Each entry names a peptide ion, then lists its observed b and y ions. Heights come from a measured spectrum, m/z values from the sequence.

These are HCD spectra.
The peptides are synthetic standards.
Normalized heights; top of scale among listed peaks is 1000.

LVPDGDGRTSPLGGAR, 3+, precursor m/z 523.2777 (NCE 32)
678.337   1000 "y14²⁺"
629.810   430 "y13²⁺"
572.297   390 "y12²⁺"
486.273   220 "y10²⁺"
213.160   90 "b2"
360.199   30 "y4"
570.336   30 "y6"
175.119   20 "y1"
285.672   20 "y6²⁺"
543.786   20 "y11²⁺"
758.416   20 "y8"

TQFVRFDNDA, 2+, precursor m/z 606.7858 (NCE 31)
983.458   1000 "y8"
230.114   680 "b2"
836.390   250 "y7"
737.321   150 "y6"
377.182   100 "b3"
205.082   90 "y2"
632.352   60 "b5"
1008.490   60 "b8"
779.420   50 "b6"
562.262   40 "b9²⁺"
1123.517   30 "b9"

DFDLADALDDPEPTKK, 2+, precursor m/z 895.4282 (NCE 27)
699.404   1000 "y6"
378.130   870 "b3"
1228.606   570 "y11"
1299.643   530 "y12"
473.308   360 "y4"
929.457   340 "y8"
1113.579   330 "y10"
1042.542   320 "y9"
748.315   260 "b7"
491.214   250 "b4"
562.251   240 "b5"
814.430   230 "y7"
706.867   210 "y13²⁺"
764.380   190 "y14²⁺"
677.278   160 "b6"
263.103   150 "b2"
861.399   140 "b8"
837.915   120 "y15²⁺"
1091.453   100 "b10"
650.325   90 "y12²⁺"
147.113   60 "y1"
1527.754   60 "y14"
976.426   50 "b9"
1412.727   50 "y13"
275.208   40 "y2"
614.806   40 "y11²⁺"
1317.548   30 "b12"
376.255   20 "y3"
557.293   20 "y10²⁺"

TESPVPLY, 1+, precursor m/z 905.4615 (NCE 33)
392.218   1000 "y3"
295.165   190 "y2"
318.130   190 "b3"
415.182   150 "b4"
514.251   110 "b5"
231.098   100 "b2"
588.339   40 "y5"
182.081   20 "y1"
491.286   20 "y4"
611.304   20 "b6"
675.371   20 "y6"
724.388   20 "b7"

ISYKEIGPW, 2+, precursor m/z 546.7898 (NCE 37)
302.150   1000 "y2"
621.324   480 "b5"
359.171   430 "y3"
201.123   320 "b2"
979.488   320 "y8"
729.393   310 "y6"
791.430   310 "b7"
892.456   290 "y7"
205.097   200 "y1"

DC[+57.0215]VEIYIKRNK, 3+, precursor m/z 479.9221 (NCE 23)
581.851   1000 "y9²⁺"
532.317   433 "y8²⁺"
276.065   278 "b2"
467.795   82 "y7²⁺"
411.253   31 "y6²⁺"
661.866   31 "y10²⁺"
375.133   21 "b3"
147.113   10 "y1"
545.352   10 "y4"

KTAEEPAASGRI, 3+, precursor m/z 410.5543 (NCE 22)
503.294   1000 "y5"
559.272   960 "b5"
432.257   650 "y4"
336.195   480 "y7²⁺"
727.362   290 "b7"
574.331   250 "y6"
328.666   200 "b6²⁺"
345.224   140 "y3"
430.230   90 "b4"
252.150   80 "y5²⁺"
671.383   80 "y7"
216.632   50 "y4²⁺"
280.140   50 "b5²⁺"
364.185   50 "b7²⁺"
132.102   40 "y1"
798.399   40 "b8"
656.325   30 "b6"

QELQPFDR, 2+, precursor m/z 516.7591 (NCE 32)
534.267   1000 "y4"
775.410   270 "y6"
175.119   180 "y1"
662.326   130 "y5"
258.108   110 "b2"
371.193   90 "b3"
267.637   40 "y4²⁺"
290.146   40 "y2"
437.214   40 "y3"
499.251   40 "b4"
904.452   40 "y7"